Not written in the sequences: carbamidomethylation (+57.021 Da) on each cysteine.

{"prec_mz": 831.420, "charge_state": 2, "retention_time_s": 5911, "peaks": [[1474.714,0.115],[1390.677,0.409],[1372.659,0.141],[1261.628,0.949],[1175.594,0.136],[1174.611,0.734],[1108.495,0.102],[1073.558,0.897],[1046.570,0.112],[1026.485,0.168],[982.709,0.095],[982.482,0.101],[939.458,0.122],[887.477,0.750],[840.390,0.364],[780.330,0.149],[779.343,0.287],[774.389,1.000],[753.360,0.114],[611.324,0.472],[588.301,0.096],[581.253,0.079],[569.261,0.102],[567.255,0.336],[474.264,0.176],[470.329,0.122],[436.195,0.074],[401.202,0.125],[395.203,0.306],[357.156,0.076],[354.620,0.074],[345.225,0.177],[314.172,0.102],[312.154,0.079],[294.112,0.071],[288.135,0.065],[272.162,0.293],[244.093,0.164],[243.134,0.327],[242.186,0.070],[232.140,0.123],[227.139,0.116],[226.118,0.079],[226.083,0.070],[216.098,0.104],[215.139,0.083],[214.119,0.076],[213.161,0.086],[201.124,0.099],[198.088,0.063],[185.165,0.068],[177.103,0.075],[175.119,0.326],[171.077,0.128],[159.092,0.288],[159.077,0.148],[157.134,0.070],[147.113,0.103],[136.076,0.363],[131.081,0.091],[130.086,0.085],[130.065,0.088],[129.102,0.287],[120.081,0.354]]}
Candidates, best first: {"SALESTWLYHEIGR": "99%"}
Modified residues: none; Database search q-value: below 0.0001
Marked peaks: 131.081 -> a2 | 136.076 -> imm. Y | 159.077 -> b2 | 159.092 -> imm. W | 175.119 -> y1 | 215.139 -> int. LE-CO | 232.140 -> y2 | 243.134 -> int. LE | 272.162 -> b3 | 288.135 -> int. TW | 314.172 -> int. ALE | 345.225 -> y3 | 401.202 -> b4 | 474.264 -> y4 | 611.324 -> y5 | 774.389 -> y6 | 887.477 -> y7 | 1073.558 -> y8 | 1174.611 -> y9 | 1261.628 -> y10 | 1372.659 -> y11-H2O | 1390.677 -> y11

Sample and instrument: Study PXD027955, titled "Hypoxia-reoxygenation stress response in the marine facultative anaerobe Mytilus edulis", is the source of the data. The analysed material came from Mytilus edulis. The sample: material: digestive gland mitochondria; extract: phosphoprotein enrichment; treatment: hypoxia-reoxygenation (10 min anoxia, 15 min reoxygenation). The proteins had been digested by trypsin. The peptides were measured on Q Exactive.